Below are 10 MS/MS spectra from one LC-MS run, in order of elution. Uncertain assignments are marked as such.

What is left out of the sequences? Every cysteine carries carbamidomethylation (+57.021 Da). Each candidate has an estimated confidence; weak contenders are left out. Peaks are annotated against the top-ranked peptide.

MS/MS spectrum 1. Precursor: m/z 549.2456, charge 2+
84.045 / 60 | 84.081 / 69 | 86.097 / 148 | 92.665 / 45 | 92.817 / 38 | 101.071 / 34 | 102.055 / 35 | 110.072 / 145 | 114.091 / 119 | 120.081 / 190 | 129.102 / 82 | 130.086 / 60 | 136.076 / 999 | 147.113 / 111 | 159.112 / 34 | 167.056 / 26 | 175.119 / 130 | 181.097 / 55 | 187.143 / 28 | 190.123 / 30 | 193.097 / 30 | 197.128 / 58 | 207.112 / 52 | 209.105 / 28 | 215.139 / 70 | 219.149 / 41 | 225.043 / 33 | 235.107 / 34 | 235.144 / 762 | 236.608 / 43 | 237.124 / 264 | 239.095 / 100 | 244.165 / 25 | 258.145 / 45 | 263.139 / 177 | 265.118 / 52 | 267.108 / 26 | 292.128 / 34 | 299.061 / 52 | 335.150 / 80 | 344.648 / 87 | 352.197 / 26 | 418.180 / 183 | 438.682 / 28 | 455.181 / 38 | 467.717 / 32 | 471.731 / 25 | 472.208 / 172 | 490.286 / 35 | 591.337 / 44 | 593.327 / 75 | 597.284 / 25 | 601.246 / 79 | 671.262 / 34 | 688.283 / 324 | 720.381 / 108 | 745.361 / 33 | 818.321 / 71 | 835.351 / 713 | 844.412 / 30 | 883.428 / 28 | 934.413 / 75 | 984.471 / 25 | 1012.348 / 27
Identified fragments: [(175.119, "y1+ +R"), (335.150, "y2+ +C"), (472.208, "y3+ +H"), (601.246, "y4+ +E"), (688.283, "y5+ +S"), (344.648, "y5++"), (835.351, "y6+ +F"), (418.180, "y6++"), (934.413, "y7+ +V"), (467.717, "y7++"), (263.139, "b2+ +YV"), (455.181, "y3-NH3+"), (671.262, "y5-NH3+"), (818.321, "y6-NH3+"), (235.144, "a2+"), (207.112, "FS-CO internal"), (235.107, "FS internal"), (267.108, "EH internal"), (84.045, "imm(E-H2O)"), (102.055, "imm(E)"), (110.072, "imm(H)"), (120.081, "imm(F)"), (136.076, "imm(Y)")]
Proposed peptides: {"YVFSEHCR": "secure"}
Chemical formula: C48H68N14O14S
Precursor mass error: +0.6 ppm
Protein match: Mucin-5B (MUC5B, Q9HC84)
Location: 101-108
Observed mass: 1096.477 Da
Stretches of unproven order: none

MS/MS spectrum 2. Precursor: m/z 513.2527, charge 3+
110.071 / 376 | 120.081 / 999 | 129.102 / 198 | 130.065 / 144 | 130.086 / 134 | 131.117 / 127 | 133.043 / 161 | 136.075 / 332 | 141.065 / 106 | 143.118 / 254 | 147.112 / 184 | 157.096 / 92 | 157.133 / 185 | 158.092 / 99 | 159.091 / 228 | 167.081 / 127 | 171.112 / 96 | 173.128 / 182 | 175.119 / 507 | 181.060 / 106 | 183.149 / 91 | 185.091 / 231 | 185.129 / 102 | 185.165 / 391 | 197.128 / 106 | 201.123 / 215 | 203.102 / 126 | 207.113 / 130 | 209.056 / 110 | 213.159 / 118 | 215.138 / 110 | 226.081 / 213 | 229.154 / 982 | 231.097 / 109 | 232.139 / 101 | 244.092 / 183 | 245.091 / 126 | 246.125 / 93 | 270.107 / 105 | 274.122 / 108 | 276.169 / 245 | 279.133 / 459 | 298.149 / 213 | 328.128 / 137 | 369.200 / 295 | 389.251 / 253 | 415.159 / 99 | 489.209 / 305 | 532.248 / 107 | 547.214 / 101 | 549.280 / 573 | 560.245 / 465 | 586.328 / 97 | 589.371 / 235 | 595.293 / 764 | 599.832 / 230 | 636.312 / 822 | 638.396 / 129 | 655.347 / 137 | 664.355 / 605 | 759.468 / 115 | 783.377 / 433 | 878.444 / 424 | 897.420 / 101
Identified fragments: [(175.119, "y1+ +R"), (232.139, "y2+ +G"), (369.200, "y3+ +H"), (595.293, "y5+ +PE"), (298.149, "y5++"), (878.444, "y8+ +PSV"), (274.122, "b2+ +LC"), (158.092, "y1-NH3+"), (246.125, "a2+"), (110.071, "imm(H)"), (133.043, "imm(C(cam))")]
Proposed peptides: {"LCGTEVPSVPEHGR": "probable"}
Chemical formula: C64H104N20O22S
Precursor mass error: +0.5 ppm
Protein match: Alpha-2-macroglobulin (A2M, P01023)
Location: 882-895
Observed mass: 1536.736 Da
Stretches of unproven order: L1-C2, G3-V6, P7-V9, P10-E11

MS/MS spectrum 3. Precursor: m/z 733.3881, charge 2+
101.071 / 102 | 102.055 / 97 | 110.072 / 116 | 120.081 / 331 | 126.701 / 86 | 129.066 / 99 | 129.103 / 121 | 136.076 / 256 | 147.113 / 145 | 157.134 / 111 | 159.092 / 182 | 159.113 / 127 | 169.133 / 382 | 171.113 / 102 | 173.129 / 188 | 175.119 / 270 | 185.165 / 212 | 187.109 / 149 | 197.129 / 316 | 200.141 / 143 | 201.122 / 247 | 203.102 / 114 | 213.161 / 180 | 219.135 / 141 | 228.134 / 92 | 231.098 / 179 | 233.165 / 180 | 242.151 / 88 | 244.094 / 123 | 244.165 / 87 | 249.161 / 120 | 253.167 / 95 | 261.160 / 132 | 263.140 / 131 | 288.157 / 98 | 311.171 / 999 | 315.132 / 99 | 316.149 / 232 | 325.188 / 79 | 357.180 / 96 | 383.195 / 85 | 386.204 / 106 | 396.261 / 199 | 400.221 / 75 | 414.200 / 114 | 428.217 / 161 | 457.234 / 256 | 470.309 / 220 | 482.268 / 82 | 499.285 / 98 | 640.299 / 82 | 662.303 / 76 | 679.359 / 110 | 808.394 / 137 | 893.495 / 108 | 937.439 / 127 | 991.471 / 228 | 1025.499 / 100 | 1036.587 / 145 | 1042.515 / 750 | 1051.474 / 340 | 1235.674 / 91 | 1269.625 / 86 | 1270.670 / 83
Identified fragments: no ion series assigned
Proposed peptides: no peptide assigned
Observed mass: 1464.762 Da

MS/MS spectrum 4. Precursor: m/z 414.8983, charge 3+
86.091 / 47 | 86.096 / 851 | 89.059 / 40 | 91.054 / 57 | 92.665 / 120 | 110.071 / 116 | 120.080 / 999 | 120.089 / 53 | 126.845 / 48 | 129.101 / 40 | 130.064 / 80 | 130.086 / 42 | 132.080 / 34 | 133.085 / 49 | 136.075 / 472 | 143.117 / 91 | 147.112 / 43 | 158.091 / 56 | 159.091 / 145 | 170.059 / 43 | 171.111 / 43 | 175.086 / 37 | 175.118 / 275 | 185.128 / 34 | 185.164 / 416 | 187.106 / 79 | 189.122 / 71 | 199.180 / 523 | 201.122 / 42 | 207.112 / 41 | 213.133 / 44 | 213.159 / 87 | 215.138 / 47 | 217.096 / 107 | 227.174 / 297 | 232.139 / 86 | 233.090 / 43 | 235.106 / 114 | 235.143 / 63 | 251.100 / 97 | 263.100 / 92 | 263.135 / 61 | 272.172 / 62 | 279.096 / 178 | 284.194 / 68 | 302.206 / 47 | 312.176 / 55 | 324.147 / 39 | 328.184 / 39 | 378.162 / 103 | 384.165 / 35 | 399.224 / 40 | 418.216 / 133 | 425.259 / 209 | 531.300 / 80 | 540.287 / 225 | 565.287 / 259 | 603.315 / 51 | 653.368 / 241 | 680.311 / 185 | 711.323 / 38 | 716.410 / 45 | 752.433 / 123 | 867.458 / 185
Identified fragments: [(175.118, "y1+ +R"), (312.176, "y2+ +H"), (425.259, "y3+ +L"), (213.133, "y3++"), (540.287, "y4+ +D"), (653.368, "y5+ +L"), (752.433, "y6+ +V"), (867.458, "y7+ +D"), (213.159, "b2+ +LV"), (158.091, "y1-NH3+"), (185.164, "a2+"), (328.184, "DVL internal"), (378.162, "VYD internal"), (86.096, "imm(L/I)"), (110.071, "imm(H)"), (136.075, "imm(Y)")]
Proposed peptides: {"LVYDVLDLHR": "secure"}
Chemical formula: C57H91N15O16
Precursor mass error: -3.0 ppm
Protein match: Glutathione S-transferase Mu 1 (GSTM1, P09488)
Location: 159-168
Observed mass: 1241.673 Da
Stretches of unproven order: L1-V2

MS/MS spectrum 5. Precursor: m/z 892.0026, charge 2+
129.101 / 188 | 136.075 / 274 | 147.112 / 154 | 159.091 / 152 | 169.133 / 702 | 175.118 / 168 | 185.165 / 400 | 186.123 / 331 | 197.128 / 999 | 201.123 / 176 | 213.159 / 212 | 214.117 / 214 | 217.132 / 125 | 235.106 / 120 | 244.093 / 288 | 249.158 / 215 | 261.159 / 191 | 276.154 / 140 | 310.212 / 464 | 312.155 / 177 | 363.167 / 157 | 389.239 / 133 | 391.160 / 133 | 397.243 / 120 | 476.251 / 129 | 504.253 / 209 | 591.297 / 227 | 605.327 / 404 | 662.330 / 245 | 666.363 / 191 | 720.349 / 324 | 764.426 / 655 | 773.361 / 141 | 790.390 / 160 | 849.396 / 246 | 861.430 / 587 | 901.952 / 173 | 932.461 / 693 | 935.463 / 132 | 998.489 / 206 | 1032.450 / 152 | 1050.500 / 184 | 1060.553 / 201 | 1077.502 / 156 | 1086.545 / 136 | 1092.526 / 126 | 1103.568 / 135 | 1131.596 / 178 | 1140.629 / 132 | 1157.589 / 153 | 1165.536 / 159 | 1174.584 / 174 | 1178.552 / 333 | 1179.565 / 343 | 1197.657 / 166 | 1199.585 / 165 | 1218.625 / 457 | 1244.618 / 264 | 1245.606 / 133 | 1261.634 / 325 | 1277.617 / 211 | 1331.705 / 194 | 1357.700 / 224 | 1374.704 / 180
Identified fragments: [(147.112, "y1+ +K"), (276.154, "y2+ +E"), (389.239, "y3+ +L"), (591.297, "y5+ +SD"), (662.330, "y6+ +A"), (790.390, "y7+ +Q"), (861.430, "y8+ +A"), (932.461, "y9+ +A"), (1103.568, "y10+ +K[+43.0058]"), (1174.584, "y11+ +A"), (1261.634, "y12+ +S"), (1374.704, "y13+ +L"), (213.159, "b2+ +LV"), (310.212, "b3+ +P"), (129.101, "y1-H2O+"), (773.361, "y7-NH3+"), (1086.545, "y10-NH3+"), (1157.589, "y11-NH3+"), (1244.618, "y12-NH3+"), (1357.700, "y13-NH3+"), (185.165, "a2+"), (397.243, "PVLS internal")]
Proposed peptides: {"LVPVLSAK[+43.0058]AAQASDLEK": "probable"}
Chemical formula: C78H135N21O26
Precursor mass error: +1.1 ppm
Protein match: Transaldolase (TALDO1, P37837)
Location: 270-286
Observed mass: 1781.991 Da
Stretches of unproven order: L1-V2, S13-D14

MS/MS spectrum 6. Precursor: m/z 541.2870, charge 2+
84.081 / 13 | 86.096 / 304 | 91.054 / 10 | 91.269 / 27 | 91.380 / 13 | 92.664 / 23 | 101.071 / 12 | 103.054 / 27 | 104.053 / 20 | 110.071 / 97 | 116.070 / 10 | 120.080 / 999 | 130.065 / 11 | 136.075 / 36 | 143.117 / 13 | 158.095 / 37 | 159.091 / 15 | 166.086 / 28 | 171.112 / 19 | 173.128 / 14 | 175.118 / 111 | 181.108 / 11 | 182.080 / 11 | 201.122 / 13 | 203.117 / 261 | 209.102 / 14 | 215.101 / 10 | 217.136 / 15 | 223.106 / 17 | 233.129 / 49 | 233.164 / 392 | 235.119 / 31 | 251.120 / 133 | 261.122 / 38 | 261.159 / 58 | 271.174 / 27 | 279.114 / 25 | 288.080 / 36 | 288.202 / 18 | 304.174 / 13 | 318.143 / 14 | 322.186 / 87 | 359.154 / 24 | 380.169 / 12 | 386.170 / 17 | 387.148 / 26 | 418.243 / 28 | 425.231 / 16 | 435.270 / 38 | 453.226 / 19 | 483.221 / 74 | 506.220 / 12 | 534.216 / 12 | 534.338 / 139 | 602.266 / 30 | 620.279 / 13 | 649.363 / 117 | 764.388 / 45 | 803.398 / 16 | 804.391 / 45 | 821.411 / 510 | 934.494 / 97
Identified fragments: [(175.118, "y1+ +R"), (288.202, "y2+ +L"), (435.270, "y3+ +F"), (534.338, "y4+ +V"), (649.363, "y5+ +D"), (764.388, "y6+ +D"), (821.411, "y7+ +G"), (934.494, "y8+ +L"), (261.159, "b2+ +FL"), (271.174, "y2-NH3+"), (418.243, "y3-NH3+"), (803.398, "y7-H2O+"), (804.391, "y7-NH3+"), (233.164, "a2+"), (143.117, "LG-CO internal"), (171.112, "LG internal"), (215.101, "DV internal"), (288.080, "GDD internal"), (387.148, "GDDV internal"), (86.096, "imm(L/I)"), (120.080, "imm(F)")]
Proposed peptides: {"FLGDDVFLR": "secure"}
Chemical formula: C51H76N12O14
Precursor mass error: -0.9 ppm
Protein match: Glycogen phosphorylase, liver form (PYGL, P06737)
Location: 525-533
Observed mass: 1080.559 Da
Stretches of unproven order: none

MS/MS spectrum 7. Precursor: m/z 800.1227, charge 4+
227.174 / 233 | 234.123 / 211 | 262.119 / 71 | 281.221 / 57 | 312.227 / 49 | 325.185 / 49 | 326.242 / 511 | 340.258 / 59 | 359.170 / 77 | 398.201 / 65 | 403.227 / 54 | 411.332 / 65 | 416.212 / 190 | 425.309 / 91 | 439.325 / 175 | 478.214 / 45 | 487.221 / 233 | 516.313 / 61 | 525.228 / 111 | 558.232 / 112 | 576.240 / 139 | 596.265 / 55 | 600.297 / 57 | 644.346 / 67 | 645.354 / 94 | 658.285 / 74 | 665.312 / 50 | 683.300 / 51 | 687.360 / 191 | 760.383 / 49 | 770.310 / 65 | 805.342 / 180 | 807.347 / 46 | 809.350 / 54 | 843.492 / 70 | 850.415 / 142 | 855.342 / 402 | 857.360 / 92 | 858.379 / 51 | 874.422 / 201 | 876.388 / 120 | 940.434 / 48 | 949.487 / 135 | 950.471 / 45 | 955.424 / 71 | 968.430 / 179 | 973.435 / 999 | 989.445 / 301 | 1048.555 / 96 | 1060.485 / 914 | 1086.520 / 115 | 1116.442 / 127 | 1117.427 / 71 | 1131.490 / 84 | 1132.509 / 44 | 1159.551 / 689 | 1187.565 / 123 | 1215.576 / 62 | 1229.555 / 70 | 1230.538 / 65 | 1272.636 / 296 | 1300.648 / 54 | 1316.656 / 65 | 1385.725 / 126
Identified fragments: [(416.212, "y4+"), (576.240, "y5+ +C"), (805.342, "y7+ +TQ"), (876.388, "y8+ +A"), (973.435, "y9+ +P"), (487.221, "y9++"), (1086.520, "y10+ +L"), (1187.565, "y11+ +T"), (1300.648, "y12+ +L"), (262.119, "b2+ +NF"), (359.170, "b3+ +P"), (398.201, "y4-H2O+"), (558.232, "y5-H2O+"), (858.379, "y8-H2O+"), (955.424, "y9-H2O+"), (478.214, "y9-H2O++"), (234.123, "a2+"), (525.228, "PPSQD internal"), (596.265, "PPSQDA internal")]
Proposed peptides: {"NFPPSQDASGDLYTTSSQLTLPATQCPDGK via the M+1 peak": "probable"}
Chemical formula: C136H210N36O51S
Observed mass: 3196.462 Da (M+1 peak)
Stretches of unproven order: N1-F2, P4-Q18, T24-Q25, P27-K30

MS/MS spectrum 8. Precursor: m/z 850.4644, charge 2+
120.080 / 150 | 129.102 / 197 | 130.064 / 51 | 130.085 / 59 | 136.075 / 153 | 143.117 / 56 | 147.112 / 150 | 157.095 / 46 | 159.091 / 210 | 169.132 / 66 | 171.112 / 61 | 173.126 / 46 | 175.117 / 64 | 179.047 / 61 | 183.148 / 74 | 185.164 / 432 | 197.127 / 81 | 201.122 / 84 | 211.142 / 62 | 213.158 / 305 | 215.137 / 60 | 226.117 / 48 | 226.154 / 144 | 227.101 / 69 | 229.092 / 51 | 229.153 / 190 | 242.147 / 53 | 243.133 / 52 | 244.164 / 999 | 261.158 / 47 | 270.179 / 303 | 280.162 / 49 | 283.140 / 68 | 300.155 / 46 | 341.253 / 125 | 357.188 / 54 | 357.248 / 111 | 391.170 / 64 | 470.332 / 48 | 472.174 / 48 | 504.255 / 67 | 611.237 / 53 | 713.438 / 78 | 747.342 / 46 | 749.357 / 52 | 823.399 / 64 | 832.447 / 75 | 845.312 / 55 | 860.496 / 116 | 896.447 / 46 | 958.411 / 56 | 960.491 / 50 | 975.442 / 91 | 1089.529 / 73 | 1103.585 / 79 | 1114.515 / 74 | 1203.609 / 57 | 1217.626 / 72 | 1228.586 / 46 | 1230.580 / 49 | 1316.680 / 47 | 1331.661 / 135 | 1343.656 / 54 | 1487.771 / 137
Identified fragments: [(147.112, "y1+ +K"), (244.164, "y2+ +P"), (357.248, "y3+ +I"), (470.332, "y4+ +L"), (713.438, "y6+ +GW"), (860.496, "y7+ +F"), (1103.585, "y9+ +NE"), (1217.626, "y10+ +N"), (1331.661, "y11+ +N"), (1487.771, "y13+ +GV"), (213.158, "b2+ +IV"), (270.179, "b3+ +G"), (1230.580, "b11+"), (1343.656, "b12+ +L"), (129.102, "y1-H2O+"), (130.085, "y1-NH3+"), (226.154, "y2-H2O+"), (823.399, "b8-NH3+"), (185.164, "a2+"), (157.095, "VG internal"), (183.148, "IP-CO internal"), (211.142, "IP internal"), (229.092, "NN internal"), (357.188, "GWL internal"), (472.174, "NNNE internal"), (504.255, "FGWL internal"), (120.080, "imm(F)"), (159.091, "imm(W)")]
Proposed peptides: {"IVGVNNNEFGWLIPK": "secure"}
Chemical formula: C80H122N20O21
Precursor mass error: +2.9 ppm
Protein match: Cocaine esterase (CES2, O00748)
Location: 338-352
Observed mass: 1698.914 Da
Stretches of unproven order: I1-V2, N7-E8, G10-W11

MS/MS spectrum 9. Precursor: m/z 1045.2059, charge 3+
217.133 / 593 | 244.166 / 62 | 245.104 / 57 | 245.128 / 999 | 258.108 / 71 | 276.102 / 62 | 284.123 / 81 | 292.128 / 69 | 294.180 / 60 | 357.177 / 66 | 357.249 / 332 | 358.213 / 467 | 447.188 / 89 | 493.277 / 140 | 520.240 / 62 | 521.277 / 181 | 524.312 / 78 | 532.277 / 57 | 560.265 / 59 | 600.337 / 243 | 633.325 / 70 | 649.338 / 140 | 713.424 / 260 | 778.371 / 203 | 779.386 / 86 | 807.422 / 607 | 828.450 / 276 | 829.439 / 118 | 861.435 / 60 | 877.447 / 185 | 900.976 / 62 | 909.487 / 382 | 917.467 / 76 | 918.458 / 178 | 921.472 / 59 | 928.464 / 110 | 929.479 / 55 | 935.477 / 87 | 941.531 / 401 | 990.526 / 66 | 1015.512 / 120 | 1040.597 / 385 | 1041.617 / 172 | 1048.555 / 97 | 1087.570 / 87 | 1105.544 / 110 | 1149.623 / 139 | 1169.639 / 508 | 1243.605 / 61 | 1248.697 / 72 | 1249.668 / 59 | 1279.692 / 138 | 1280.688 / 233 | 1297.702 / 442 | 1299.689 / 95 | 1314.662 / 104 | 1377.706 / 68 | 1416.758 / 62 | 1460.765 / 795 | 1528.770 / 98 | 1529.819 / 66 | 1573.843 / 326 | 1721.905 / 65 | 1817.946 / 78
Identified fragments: [(357.249, "y3+ +PIK"), (600.337, "y6+ +GGE"), (713.424, "y7+ +L"), (828.450, "y8+ +D"), (941.531, "y9+ +I"), (1040.597, "y10+ +V"), (1169.639, "y11+ +E"), (1297.702, "y12+ +Q"), (1460.765, "y13+ +Y"), (1573.843, "y14+ +I"), (1817.946, "y16+ +PF"), (909.487, "y16++"), (1279.692, "y12-H2O+"), (1280.688, "y12-NH3+"), (900.976, "y16-NH3++"), (217.133, "FP-CO internal"), (245.128, "FP internal"), (258.108, "QE internal"), (284.123, "GEP internal"), (292.128, "YQ internal"), (357.177, "QEV internal"), (358.213, "PFI internal"), (520.240, "YQEV internal"), (521.277, "PFIY internal"), (649.338, "PFIYQ internal")]
Proposed peptides: {"NLNSNWFPAGSKPFIYQEVIDLGGEPIK": "probable"}
Chemical formula: C146H217N35O42
Precursor mass error: +1.2 ppm
Observed mass: 3132.596 Da
Stretches of unproven order: N1-K12, P13-F14, G23-E25, P26-K28

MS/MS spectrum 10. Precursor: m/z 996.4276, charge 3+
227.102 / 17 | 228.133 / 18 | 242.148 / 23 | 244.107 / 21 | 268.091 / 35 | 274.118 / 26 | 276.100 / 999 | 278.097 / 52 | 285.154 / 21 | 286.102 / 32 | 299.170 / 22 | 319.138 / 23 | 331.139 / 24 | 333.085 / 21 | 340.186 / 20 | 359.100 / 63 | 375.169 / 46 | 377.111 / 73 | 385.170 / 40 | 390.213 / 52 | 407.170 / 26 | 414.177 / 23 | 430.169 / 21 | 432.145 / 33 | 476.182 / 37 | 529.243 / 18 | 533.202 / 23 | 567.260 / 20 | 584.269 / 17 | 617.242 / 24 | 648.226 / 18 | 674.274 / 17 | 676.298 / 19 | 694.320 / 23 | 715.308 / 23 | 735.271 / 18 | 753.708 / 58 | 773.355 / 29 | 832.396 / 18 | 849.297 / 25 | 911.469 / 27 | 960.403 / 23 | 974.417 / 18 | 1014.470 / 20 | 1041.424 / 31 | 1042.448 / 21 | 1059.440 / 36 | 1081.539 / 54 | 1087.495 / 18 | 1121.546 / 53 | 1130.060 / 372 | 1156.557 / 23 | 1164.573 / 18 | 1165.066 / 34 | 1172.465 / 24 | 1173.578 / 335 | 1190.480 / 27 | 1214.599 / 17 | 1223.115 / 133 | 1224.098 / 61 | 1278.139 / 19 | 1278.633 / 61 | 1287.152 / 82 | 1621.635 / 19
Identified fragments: [(276.100, "y2+ +PC"), (375.169, "y3+ +V"), (377.111, "b3+ +DTC"), (476.182, "b4+ +V"), (533.202, "b5+ +G"), (648.226, "b6+ +D"), (735.271, "b7+ +S"), (849.297, "b9+ +GG"), (1059.440, "b11+ +PL"), (1190.480, "b12+ +M"), (1621.635, "b16+"), (359.100, "b3-H2O+"), (1041.424, "b11-H2O+"), (1172.465, "b12-H2O+"), (285.154, "QGV internal"), (299.170, "LQG internal"), (331.139, "SWG internal"), (333.085, "CDG internal"), (407.170, "WGY internal"), (617.242, "PLMCD internal")]
Proposed peptides: {"DTCVGDSGGPLMCDGVLQGVTSWGYVPC": "probable"}
Chemical formula: C125H191N33O44S4
Precursor mass error: +0.1 ppm
Protein match: Kallikrein-1 (KLK1, P06870)
Location: 208-235
Observed mass: 2986.261 Da
Stretches of unproven order: D1-C3, P10-L11, C13-V16, L17-Y25, P27-C28

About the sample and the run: The biological source of the sample is Homo sapiens. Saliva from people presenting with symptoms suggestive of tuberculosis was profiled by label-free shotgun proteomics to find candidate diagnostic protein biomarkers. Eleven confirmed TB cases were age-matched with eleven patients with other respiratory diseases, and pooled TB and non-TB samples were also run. Conditions of this sample: material: saliva. Digestion: trypsin. Spectra from Q Exactive, fragmentation method HCD.